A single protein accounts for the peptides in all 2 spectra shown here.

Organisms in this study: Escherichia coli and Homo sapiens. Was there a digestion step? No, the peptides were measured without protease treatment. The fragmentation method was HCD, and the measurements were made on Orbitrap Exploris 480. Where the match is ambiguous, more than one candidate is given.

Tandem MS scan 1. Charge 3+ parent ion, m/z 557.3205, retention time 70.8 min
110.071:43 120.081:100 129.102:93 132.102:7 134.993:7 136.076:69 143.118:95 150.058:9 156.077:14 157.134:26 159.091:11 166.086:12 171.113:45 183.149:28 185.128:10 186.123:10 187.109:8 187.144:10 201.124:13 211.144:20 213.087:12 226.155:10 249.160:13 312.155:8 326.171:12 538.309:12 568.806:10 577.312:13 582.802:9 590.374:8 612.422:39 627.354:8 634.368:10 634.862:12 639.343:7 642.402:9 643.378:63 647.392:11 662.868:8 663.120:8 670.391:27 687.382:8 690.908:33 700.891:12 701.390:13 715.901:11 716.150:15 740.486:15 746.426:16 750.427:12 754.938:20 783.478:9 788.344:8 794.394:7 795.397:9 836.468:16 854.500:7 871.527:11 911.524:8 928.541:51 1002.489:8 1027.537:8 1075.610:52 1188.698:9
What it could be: {"AVVDPLFGMQPIRVK": 0.99}
Annotation: 612.422 y5, 740.486 y6, 871.527 y7, 928.541 y8, 1075.610 y9, 538.309 y9(2+), 1188.698 y10, 643.378 y11(2+), 700.891 y12(2+), 750.427 y13(2+), 171.113 b2, 129.102 y1-18, 854.500 y7-17, 911.524 y8-17, 634.862 y11-17(2+), 143.118 a2, 183.149 internal PL-28, 211.144 internal PL, 213.087 internal DP, 312.155 internal VDP, 326.171 internal DPL, 120.081 immonium F, 701.390 y12(2+) M+1

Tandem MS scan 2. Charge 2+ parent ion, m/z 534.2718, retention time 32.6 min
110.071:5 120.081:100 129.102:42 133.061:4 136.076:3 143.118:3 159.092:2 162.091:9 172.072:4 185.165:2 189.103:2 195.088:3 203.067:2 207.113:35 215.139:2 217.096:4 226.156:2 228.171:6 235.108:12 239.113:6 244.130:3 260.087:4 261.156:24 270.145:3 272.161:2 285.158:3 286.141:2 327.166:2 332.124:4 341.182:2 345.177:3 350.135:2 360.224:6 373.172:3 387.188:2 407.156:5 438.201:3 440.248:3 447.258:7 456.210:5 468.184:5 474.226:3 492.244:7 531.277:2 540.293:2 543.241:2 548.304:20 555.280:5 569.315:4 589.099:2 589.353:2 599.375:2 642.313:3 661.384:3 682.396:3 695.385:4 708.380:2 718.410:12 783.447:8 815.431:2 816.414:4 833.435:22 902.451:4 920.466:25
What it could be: {"FSDGITSVKN": 0.99}
Annotation: 133.061 y1, 261.156 y2, 360.224 y3, 447.258 y4, 548.304 y5, 661.384 y6, 718.410 y7, 833.435 y8, 920.466 y9, 235.108 b2, 350.135 b3, 407.156 b4, 244.130 y2-17, 531.277 y5-17, 815.431 y8-18, 816.414 y8-17, 902.451 y9-18, 217.096 b2-18, 332.124 b3-18, 207.113 a2, 203.067 internal SD, 215.139 internal IT, 228.171 internal VK, 260.087 internal SDG, 272.161 internal GIT, 286.141 internal DGI, 373.172 internal SDGI, 387.188 internal DGIT, 120.081 immonium F
Probably co-isolated: NGLTLVSRAH [z=2] - 172.072 b2, 285.158 b3, 569.315 y5, 682.396 y6, 783.447 y7

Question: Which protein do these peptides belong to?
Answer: Asparagine synthetase [glutamine-hydrolyzing] (ASNS, P08243, Homo sapiens).

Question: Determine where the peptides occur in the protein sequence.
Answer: AVVDPLFGMQPIRVK (51-65), FSDGITSVKN (470-479).

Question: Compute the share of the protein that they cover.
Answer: They cover 4% of the protein, 25 of its 561 residues.